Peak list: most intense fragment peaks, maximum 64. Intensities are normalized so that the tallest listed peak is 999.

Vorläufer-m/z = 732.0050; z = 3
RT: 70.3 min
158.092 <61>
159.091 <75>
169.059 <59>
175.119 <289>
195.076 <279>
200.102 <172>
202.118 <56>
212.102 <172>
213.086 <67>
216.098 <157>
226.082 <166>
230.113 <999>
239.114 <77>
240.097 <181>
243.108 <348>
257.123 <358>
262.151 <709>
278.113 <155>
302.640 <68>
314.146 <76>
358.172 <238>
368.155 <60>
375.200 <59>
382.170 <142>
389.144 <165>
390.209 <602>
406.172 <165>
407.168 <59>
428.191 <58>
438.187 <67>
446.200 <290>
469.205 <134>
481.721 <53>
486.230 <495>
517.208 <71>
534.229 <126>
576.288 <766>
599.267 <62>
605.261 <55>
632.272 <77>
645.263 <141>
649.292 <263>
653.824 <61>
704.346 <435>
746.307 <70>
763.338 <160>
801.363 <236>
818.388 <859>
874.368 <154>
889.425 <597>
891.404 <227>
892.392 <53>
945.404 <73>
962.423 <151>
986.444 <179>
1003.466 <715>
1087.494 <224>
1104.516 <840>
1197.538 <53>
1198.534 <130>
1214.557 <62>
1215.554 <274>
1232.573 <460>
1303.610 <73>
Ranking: {"TQQQYNQAQTNANQWQSR": "99%"}
Mods: none
Formula: C90H136N32O33
Calculated mass: 2192.9948 Da
Explained intensity: 83%
Neutral mass: 2192.993 Da
Residues the ladder does not order: T1-Q2
Labelled peaks:
175.119  y1
262.151  y2
390.209  y3
576.288  y4
704.346  y5
818.388  y6
889.425  y7
1003.466  y8
1104.516  y9
1232.573  y10
1303.610  y11
230.113  b2
358.172  b3
486.230  b4
649.292  b5
763.338  b6
962.423  b8
158.092  y1-NH3
801.363  y6-NH3
986.444  y8-NH3
1087.494  y9-NH3
1214.557  y10-H2O
1215.554  y10-NH3
212.102  b2-H2O
213.086  b2-NH3
469.205  b4-NH3
632.272  b5-NH3
746.307  b6-NH3
874.368  b7-NH3
945.404  b8-NH3
202.118  a2
200.102  internal-QA
216.098  internal-TN
243.108  internal-NQ
257.123  internal-QQ
278.113  internal-YN
314.146  internal-NQA
406.172  internal-QYN
428.191  internal-NANQ
534.229  internal-QQYN
159.091  immonium W

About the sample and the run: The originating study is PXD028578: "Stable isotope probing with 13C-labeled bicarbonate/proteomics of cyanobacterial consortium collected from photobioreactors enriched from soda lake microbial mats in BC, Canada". organism=Phormidium sp. OSCR. Conditions of this sample: material: cell pellet; treatment: 13C-bicarbonate (2% 13C); setting: stirred photobioreactor, 16:8 h light:dark. Peptides were generated by digestion with trypsin. Spectra were recorded on Q Exactive using HCD fragmentation.